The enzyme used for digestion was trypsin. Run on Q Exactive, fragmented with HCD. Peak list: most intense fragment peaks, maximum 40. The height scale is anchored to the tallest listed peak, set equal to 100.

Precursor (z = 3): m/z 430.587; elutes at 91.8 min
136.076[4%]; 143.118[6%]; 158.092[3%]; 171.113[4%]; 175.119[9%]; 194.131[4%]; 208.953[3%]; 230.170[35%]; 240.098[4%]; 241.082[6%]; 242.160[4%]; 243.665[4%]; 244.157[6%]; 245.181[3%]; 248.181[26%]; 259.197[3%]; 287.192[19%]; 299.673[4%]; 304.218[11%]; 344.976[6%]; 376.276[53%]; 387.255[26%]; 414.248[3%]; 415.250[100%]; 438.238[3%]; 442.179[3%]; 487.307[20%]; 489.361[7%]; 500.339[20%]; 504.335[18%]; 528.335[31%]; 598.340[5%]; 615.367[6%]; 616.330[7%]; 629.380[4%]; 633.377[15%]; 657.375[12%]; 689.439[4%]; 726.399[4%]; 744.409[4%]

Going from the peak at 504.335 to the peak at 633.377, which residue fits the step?
Spacing 129.042 -> glutamate (E), residue mass 129.043.

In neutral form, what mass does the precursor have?
It comes to 1288.739 Da, via (m/z − 1.00728) × 3.

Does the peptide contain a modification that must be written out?
Yes. Modification list: a TMT 6/10/11-plex tag on the N-terminus and a TMT 6/10/11-plex tag on K7.

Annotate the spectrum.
{"y_1 +K[TMT6plex]": 376.276, "y_2 +Q": 504.335, "y_3 +E": 633.377, "b_1 +[TMT6plex]-G": 287.192, "b_2 +Q": 415.250, "b_3 +I": 528.335, "b_4 +E": 657.375, "y_2-NH3": 487.307, "y_2-NH3++": 244.157, "y_3-H2O": 615.367, "y_4-H2O": 744.409, "a_1": 259.197, "a_2": 387.255, "a_3": 500.339, "a_4": 629.380, "tag ion": 230.170}

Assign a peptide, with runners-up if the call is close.
[TMT6plex]-GQIEEQK[TMT6plex] (99%)